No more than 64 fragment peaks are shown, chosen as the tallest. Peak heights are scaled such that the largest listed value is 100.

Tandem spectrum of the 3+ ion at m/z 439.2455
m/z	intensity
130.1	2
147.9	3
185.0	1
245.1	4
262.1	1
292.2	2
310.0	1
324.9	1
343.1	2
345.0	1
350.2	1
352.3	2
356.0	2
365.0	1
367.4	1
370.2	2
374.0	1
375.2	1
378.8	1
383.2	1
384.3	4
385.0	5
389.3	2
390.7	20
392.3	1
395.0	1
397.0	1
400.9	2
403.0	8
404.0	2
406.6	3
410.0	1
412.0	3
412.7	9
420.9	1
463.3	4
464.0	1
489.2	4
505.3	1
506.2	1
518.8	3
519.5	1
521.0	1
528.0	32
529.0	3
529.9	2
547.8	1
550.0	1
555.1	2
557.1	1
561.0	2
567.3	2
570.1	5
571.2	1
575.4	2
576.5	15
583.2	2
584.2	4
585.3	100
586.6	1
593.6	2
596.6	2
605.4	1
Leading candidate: IKKQKIDAENE
How sure: near certain
Competing matches: none
Formula: C56H98N16O20
Precursor mass error: +0.3 ppm
Share of listed intensity explained: 20%
Backbone bonds with an ion: 3 of 10
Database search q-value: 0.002
Species: Schizosaccharomyces pombe
Neutral mass: 1314.715 Da
Residues whose order the peaks leave open: I1-A8
Fragment annotation:
147.9	y1
463.3	b8 2+
528.0	b9 2+
390.7	b10 3+ or y3

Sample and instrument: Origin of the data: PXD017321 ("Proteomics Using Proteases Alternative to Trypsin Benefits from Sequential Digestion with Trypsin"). Species: Schizosaccharomyces pombe OY26. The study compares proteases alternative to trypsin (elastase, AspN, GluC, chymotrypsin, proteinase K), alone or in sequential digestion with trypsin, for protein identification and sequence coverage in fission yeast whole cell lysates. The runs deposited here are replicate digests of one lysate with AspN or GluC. Recorded for this sample: strain: oy26; material: whole cell lysate; extract: in-gel digest with GluC. enzyme=Glu-C. Instrument: LTQ Orbitrap Elite (fragmentation by CID). Expect fragment mass errors of up to 0.5 m/z.